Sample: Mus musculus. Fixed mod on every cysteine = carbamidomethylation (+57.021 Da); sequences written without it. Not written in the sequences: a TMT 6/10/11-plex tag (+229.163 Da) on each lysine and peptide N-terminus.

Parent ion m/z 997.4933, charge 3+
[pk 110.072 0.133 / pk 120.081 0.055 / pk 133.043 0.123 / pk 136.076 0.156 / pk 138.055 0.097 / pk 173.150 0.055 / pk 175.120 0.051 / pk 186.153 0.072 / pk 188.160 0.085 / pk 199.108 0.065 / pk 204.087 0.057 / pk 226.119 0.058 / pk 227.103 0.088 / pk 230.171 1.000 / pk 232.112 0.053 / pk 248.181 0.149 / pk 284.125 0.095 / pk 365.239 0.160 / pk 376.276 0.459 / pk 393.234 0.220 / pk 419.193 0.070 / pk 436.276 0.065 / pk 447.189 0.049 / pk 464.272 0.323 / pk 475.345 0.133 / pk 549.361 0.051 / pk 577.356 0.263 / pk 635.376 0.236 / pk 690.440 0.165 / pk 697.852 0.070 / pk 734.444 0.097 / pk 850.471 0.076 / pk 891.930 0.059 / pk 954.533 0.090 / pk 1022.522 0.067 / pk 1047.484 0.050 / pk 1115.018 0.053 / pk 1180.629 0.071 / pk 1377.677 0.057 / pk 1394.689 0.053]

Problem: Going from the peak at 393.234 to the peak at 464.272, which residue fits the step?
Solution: The residue matching the gap of 71.038 is alanine (A), residue mass 71.037.

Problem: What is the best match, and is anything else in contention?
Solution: YALLCGN(+0.98)RTDAGQCPEGYVCVK
Reliability: confident, 99%
Alternatives: n/a

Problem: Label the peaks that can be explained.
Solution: 133.043: imm C(cam), 136.076: imm Y, 199.108: internal-PE-CO, 227.103: internal-PE, 230.171: tag ion, 284.125: internal-PEG, 365.239: a1, 376.276: y1, 393.234: b1, 436.276: a2, 447.189: internal-PEGY, 464.272: b2, 475.345: y2, 549.361: a3, 577.356: b3, 635.376: y3, 690.440: b4, 697.852: b10²⁺, 734.444: y4, 850.471: b5, 954.533: y6, 1022.522: b7, 1047.484: b17²⁺, 1180.629: y8, 1377.677: b10-NH3, 1394.689: b10

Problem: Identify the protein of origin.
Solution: Sodium channel protein type 7 subunit alpha (Scn7a, B1AYL1), residues 304 to 325.